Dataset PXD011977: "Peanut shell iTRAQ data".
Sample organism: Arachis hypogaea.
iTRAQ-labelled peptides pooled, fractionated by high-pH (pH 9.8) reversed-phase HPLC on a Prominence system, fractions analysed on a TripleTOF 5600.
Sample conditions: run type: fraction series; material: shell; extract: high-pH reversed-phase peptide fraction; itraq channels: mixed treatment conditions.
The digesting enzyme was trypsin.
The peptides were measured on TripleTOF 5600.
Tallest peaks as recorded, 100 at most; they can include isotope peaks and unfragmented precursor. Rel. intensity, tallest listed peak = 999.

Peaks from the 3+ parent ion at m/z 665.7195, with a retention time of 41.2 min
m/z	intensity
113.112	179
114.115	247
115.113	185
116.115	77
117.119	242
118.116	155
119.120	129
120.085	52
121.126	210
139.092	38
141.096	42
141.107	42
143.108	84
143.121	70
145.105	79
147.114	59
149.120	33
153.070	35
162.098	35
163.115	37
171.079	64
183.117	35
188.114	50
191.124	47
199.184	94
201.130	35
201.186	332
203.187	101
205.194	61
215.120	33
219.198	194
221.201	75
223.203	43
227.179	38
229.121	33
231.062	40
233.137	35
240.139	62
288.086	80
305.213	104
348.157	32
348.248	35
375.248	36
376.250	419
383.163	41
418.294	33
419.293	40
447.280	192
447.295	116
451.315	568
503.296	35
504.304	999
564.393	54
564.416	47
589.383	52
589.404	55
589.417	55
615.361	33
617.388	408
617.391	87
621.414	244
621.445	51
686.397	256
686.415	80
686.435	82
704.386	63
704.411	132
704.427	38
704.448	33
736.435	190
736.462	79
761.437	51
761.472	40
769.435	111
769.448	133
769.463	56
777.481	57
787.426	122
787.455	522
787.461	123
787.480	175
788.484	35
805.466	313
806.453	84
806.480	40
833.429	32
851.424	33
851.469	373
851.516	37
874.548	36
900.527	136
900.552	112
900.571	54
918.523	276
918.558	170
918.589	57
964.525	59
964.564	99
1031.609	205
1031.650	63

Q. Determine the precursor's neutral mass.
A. That works out to 1994.137 Da: (m/z − 1.00728) × 3.

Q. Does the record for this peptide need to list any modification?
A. Yes: an iTRAQ 8-plex tag on the N-terminus and an iTRAQ 8-plex tag on K14.

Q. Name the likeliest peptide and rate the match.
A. [iTRAQ8plex]-AAGISTLLIDDGLK[iTRAQ8plex]
Confidence in the match: 99%

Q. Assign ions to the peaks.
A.
113.112 reporter
114.115 reporter
115.113 reporter
116.115 reporter
117.119 reporter
118.116 reporter
119.120 reporter
305.213 cleaved tag
348.248 a1
376.250 b1
419.293 a2
447.280 b2
451.315 y1
504.304 b3
564.393 y2
617.391 b4
621.414 y3
686.415 b5-H2O
704.427 b5
736.462 y4
787.461 b6-H2O
805.466 b6
851.469 y5
900.552 b7-H2O
918.558 b7
964.564 y6
1031.650 b8

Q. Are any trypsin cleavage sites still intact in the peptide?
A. Count: 0.